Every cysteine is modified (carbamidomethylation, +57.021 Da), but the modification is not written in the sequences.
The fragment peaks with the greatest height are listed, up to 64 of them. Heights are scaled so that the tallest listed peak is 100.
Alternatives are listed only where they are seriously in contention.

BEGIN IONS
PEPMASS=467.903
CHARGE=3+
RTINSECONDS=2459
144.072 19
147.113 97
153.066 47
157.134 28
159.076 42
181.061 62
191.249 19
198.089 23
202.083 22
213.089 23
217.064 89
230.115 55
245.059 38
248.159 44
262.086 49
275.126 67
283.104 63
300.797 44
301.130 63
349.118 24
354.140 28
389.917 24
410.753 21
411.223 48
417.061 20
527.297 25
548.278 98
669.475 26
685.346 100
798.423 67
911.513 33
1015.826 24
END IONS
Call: M(+15.99)NSAALIHHYTK 0.99
Modified residues: oxidation on M1
Formula: C61H96N18O18S
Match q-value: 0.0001
From protein: 4-hydroxy-2-oxoglutarate aldolase, mitochondrial (Hoga1, A6JHA2)
Neutral mass: 1400.687 Da
Stretches of unproven order: M1-N2
Ions assigned:
ion	m/z
y1	147.113
y2	248.159
y3	411.223
y4	548.278
y5	685.346
y6	798.423
y7	911.513
y9(2+)	527.297
b2	262.086
b3	349.118
b2-CH4SO	198.089
b2-NH3	245.059
int SA	159.076
int NS	202.083
int SAA	230.115
int HH	275.126
int HY	301.130

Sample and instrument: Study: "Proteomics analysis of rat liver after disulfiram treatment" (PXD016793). The sample is from Rattus norvegicus. Liver homogenized in sodium deoxycholate buffer, reduced/alkylated (TCEP, chloroacetamide), trypsin digested, SDB-RPS StageTip cleanup; nanoLC C18 120 min gradient, Q Exactive HF-X DDA top20 HCD positive mode; MaxQuant LFQ. The sample: strain: Sprague-Dawley; material: liver; treatment: disulfiram; dose: 100 mg/kg body weight; medium: standard diet; time: 12 weeks. The protease used was trypsin. Fragmentation: HCD.